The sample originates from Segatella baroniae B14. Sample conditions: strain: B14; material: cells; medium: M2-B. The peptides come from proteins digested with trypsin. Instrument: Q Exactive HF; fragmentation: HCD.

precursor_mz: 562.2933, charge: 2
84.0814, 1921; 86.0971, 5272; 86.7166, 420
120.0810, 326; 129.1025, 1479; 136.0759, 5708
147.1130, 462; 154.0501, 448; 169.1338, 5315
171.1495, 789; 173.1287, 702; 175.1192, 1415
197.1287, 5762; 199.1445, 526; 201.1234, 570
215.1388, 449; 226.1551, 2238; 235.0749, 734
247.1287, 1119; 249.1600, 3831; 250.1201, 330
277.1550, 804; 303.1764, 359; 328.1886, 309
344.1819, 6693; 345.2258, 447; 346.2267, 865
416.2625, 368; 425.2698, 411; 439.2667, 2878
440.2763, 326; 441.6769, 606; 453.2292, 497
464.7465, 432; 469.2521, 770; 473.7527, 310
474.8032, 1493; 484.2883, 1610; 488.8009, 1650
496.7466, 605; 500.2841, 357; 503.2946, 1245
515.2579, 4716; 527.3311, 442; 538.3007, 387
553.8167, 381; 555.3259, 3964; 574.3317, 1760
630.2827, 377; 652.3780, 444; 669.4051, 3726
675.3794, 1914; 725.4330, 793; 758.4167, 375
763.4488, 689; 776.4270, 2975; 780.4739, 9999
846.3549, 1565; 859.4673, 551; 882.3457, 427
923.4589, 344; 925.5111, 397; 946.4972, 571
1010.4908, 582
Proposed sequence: ISM[+15.9949]TTASLQR
Match confidence: very strong
Chemical formula: C45H82N14O17S | Theoretical neutral mass: 1122.5703 Da | Bonds covered: 9 of 9 | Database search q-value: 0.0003 | From protein: LPS-assembly protein LptD central domain-containing protein (PBR_1820, D8DUR9) | Position in protein: 865-874 | Protein's organism: Segatella baroniae
Interpreted peaks: imm(L/I) = 86.0971, a2 = 173.1287, y1 = 175.1192, b2 = 201.1234, y2 = 303.1764, y3 = 416.2625, y8-H2O^2 = 453.2292, y9-H2O^2 = 496.7466, y4 = 503.2946, y5 = 574.3317, y6 = 675.3794, y7-H2O = 758.4167, y7 = 776.4270, y8-CH4SO = 859.4673, y8 = 923.4589, y9-CH4SO = 946.4972, y9 = 1010.4908